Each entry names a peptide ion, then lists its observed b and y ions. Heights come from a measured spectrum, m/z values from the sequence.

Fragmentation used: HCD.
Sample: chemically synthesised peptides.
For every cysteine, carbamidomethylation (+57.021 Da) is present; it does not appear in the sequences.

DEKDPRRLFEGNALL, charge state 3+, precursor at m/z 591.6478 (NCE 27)
132.1019 20 y1
245.1860 6 y2
373.1718 4 b3
488.1987 44 b4
643.3724 75 y11++
729.3602 15 b12++
764.8788 100 b13++
821.4208 55 b14++

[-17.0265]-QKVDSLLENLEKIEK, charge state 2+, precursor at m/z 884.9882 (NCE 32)
147.1128 26 y1
240.1343 100 b2
276.1554 50 y2
339.2027 54 b3
389.2395 32 y3
454.2296 74 b4
517.3344 44 y4
541.2617 20 b5
646.3770 22 y5
654.3457 24 b6
658.3770 4 y11++
715.8905 9 y12++
747.4141 4 b13++
759.4611 14 y6
765.4247 7 y13++
767.4298 10 b7
811.9354 5 b14++
873.5040 34 y7
896.4724 10 b8
1002.5466 44 y8
1010.5153 7 b9
1115.6306 47 y9
1123.5994 6 b10
1228.7147 16 y10
1252.6420 9 b11
1315.7467 20 y11
1380.7369 9 b12
1430.7737 16 y12
1493.8210 8 b13
1529.8422 4 y13
1622.8635 3 b14

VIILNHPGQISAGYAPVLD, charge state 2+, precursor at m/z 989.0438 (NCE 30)
213.1598 17 b2
247.1288 29 y2
326.2438 8 b3
346.1973 4 y3
443.2500 100 y4
514.2871 19 y5
586.8430 3 b11++
650.8723 14 b13++
690.4297 23 b6
732.4039 6 b14++
767.9225 6 b15++
816.4489 5 b16++
844.5040 4 b8
972.5625 12 b9
1085.6466 20 b10
1172.6786 8 b11
1243.7157 9 b12
1300.7372 23 b13
1463.8005 32 b14
1534.8376 59 b15

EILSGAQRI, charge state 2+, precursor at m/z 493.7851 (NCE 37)
132.1019 1 y1
243.1339 16 b2
288.2030 4 y2
416.2616 6 y3
487.2987 7 y4
544.3202 36 y5
631.3522 100 y6
744.4363 56 y7

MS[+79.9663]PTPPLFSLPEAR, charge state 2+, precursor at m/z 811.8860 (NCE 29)
175.1190 3 y1
246.1561 4 y2
299.0461 3 b2
472.2514 8 y4
497.1466 2 b4
515.2900 3 y9++
563.8164 100 y10++
585.3355 2 y5
662.8666 4 y12++
672.3675 6 y6
819.4359 6 y7
932.5200 1 y8
1029.5728 9 y9
1126.6255 40 y10
1227.6732 5 y11
1324.7260 2 y12

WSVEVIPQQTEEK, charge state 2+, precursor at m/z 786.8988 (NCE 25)
274.1186 7 b2
276.1554 1 y2
373.1870 3 b3
430.2114 1 y7++
502.2296 11 b4
506.2457 2 y4
601.2980 15 b5
634.3043 2 y5
650.3432 2 y11++
714.3821 13 b6
762.3629 1 y6
859.4156 100 y7
972.4996 31 y8
1071.5681 13 y9
1200.6107 13 y10
1299.6791 6 y11
1386.7111 3 y12

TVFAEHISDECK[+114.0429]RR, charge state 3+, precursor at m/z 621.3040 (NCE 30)
175.1190 1 y1
201.1234 14 b2
348.1918 3 b3
367.1979 1 y4++
431.7192 7 y5++
532.7487 6 y7++
589.2908 9 y8++
657.8202 19 y9++
685.3304 1 b6
722.3415 18 y10++
757.8600 32 y11++
831.3943 100 y12++
862.4312 2 y5
880.9285 2 y13++

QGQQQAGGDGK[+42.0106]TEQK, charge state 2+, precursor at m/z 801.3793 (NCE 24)
147.1128 11 y1
186.0873 3 b2
275.1714 15 y2
314.1459 25 b3
404.2140 13 y3
442.2045 20 b4
505.2617 29 y4
570.2631 12 b5
580.7808 3 y11++
641.3002 13 b6
644.8101 11 y12++
675.3672 5 y5
698.3217 4 b7
708.8393 12 y13++
732.3887 28 y6
737.3500 6 y14++
755.3431 3 b8
847.4156 9 y7
870.3701 9 b9
904.4371 23 y8
927.3915 3 b10
961.4585 100 y9
1032.4956 75 y10
1097.4971 5 b11
1160.5542 28 y11
1198.5447 2 b12
1288.6128 11 y12
1327.5873 4 b13
1455.6459 1 b14

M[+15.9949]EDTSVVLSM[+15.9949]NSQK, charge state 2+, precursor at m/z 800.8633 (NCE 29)
147.1128 20 y1
275.1714 4 y2
277.0853 100 b2
362.2034 7 y3
392.1122 37 b3
476.2463 10 y4
493.1599 32 b4
580.1919 9 b5
623.2817 11 y5
679.2603 14 b6
710.3138 55 y6
778.3287 11 b7
823.3978 64 y7
891.4128 4 b8
922.4662 74 y8
978.4448 4 b9
1021.5347 24 y9
1108.5667 25 y10
1209.6144 17 y11
1324.6414 34 y12

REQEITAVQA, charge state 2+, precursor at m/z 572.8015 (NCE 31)
218.1135 25 y2
317.1819 4 y3
328.6718 2 b5++
379.1956 13 b6++
414.2096 2 b3
414.7141 3 b7++
464.2484 1 b8++
543.2521 13 b4
656.3362 15 b5
757.3839 21 b6
828.4210 100 b7
927.4894 75 b8

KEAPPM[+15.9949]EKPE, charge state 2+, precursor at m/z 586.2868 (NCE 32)
245.1132 100 y2
258.1448 10 b2
329.1819 27 b3
373.2082 6 y3
373.6731 3 y6++
422.1995 17 y7++
426.2347 4 b4
457.7180 2 y8++
512.7603 3 b9++
670.3229 13 b6
746.3389 16 y6
799.3655 7 b7
843.3917 47 y7
914.4288 26 y8
927.4604 21 b8
1043.4714 8 y9

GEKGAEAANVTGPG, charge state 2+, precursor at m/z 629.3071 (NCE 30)
173.0921 100 y2
230.1135 60 y3
315.1663 2 b3
331.1612 17 y4
372.1878 2 b4
414.6960 3 b9++
443.2249 5 b5
464.2302 3 b10++
514.7540 2 b11++
572.2675 4 b6
591.7911 2 b13++
615.3097 2 y7
643.3046 5 b7
714.3417 7 b8
815.3893 1 y9
828.3846 10 b9
927.4531 12 b10
1028.5007 14 b11
1085.5222 16 b12

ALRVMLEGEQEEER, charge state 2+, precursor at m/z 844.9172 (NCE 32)
175.1190 100 y1
185.1284 22 b2
304.1616 97 y2
341.2296 42 b3
433.2041 36 y3
440.2980 5 b4
571.3384 10 b5
684.4225 9 b6
690.3053 34 y5
809.3987 9 y13++
813.4651 45 b7
870.4866 7 b8
876.3694 58 y7
999.5292 47 b9
1005.4120 41 y8
1118.4960 35 y9
1127.5878 8 b10
1249.5365 44 y10
1256.6304 21 b11
1348.6050 42 y11
1385.6730 42 b12
1514.7156 8 b13

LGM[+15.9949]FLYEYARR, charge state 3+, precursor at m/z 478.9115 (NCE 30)
171.1128 15 b2
175.1190 8 y1
283.1639 7 y4++
318.1482 7 b3
347.6852 2 y5++
429.2169 21 y6++
485.7589 31 y7++
559.2931 79 y8++
565.3205 3 y4
632.8108 26 y9++
661.3215 100 y10++
857.4265 3 y6